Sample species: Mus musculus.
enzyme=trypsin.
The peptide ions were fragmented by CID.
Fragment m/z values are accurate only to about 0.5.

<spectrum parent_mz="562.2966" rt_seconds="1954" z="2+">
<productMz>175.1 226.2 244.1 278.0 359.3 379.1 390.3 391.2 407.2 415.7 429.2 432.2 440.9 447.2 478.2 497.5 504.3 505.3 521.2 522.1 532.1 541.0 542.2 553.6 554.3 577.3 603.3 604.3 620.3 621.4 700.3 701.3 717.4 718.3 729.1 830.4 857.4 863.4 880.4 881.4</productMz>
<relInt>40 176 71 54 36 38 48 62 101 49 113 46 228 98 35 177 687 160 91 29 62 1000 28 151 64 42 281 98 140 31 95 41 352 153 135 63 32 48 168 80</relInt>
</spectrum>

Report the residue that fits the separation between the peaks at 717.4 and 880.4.
The gap amounts to 163.0; the matching residue is tyrosine (Y) at residue mass 163.1.

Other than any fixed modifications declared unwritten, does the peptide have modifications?
Yes: carbamylation on the N-terminus.

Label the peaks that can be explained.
[(175.1, "y1+ +R"), (390.3, "y3+ +SK"), (447.2, "y4+ +G"), (504.3, "y5+ +G"), (603.3, "y6+ +V"), (717.4, "y7+ +N"), (359.3, "y7++"), (880.4, "y8+ +Y"), (440.9, "y8++"), (497.5, "y9++ +L"), (244.1, "b2+ +(carb)-SL"), (407.2, "b3+ +Y"), (521.2, "b4+ +N"), (620.3, "b5+ +V"), (429.2, "y4-H2O+"), (700.3, "y7-NH3+"), (863.4, "y8-NH3+"), (226.2, "b2-H2O+"), (379.1, "a3+"), (505.3, "y5+ isotope"), (522.1, "b4+ isotope"), (604.3, "y6+ isotope"), (621.4, "b5+ isotope"), (701.3, "y7-NH3+ isotope"), (718.3, "y7+ isotope"), (881.4, "y8+ isotope")]

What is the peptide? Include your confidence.
(carb)-SLYNVGGSKR
Est. probability: 90%
Also possible: none

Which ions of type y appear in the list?
y1, y3, y4, y5, y6, y7, y8 and y9.

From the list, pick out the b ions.
b2, b3, b4 and b5.